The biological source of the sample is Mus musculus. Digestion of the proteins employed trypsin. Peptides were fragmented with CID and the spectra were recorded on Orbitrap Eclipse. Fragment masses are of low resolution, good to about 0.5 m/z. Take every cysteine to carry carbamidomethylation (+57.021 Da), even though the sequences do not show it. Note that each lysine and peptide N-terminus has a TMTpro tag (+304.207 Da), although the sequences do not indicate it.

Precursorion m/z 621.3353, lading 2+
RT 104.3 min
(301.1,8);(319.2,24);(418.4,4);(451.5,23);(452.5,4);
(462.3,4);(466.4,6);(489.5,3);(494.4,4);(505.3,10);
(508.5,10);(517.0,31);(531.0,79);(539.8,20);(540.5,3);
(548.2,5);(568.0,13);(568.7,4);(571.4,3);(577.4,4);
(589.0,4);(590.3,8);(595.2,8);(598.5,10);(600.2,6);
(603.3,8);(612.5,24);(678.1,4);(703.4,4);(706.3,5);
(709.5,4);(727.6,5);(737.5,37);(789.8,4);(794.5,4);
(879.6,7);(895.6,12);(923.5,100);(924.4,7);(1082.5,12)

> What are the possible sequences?
LATFWHY, probability 99%

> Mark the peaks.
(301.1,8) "y2-18";(319.2,24) "y2";(418.4,4) "b1";(451.5,23) "unknown";(452.5,4) "unknown";
(462.3,4) "unknown";(466.4,6) "unknown";(489.5,3) "b2";(494.4,4) "unknown";(505.3,10) "y3";
(508.5,10) "unknown";(517.0,31) "unknown";(531.0,79) "b6(2+)";(539.8,20) "unknown";(540.5,3) "unknown";
(548.2,5) "unknown";(568.0,13) "unknown";(568.7,4) "unknown";(571.4,3) "unknown";(577.4,4) "unknown";
(589.0,4) "unknown";(590.3,8) "b3";(595.2,8) "unknown";(598.5,10) "unknown";(600.2,6) "unknown";
(603.3,8) "unknown";(612.5,24) "p-18(2+)";(678.1,4) "unknown";(703.4,4) "unknown";(706.3,5) "unknown";
(709.5,4) "a4";(727.6,5) "unknown";(737.5,37) "b4";(789.8,4) "unknown";(794.5,4) "unknown";
(879.6,7) "unknown";(895.6,12) "a5";(923.5,100) "b5";(924.4,7) "b5 M+1";(1082.5,12) "unknown"

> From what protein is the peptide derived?
ATP synthase F(0) complex subunit g, mitochondrial (Atp5mg, Q9CPQ8), residues 27 to 33.

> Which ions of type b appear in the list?
b1, b2, b3, b4, b5 and b6.

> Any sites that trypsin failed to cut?
No site was missed.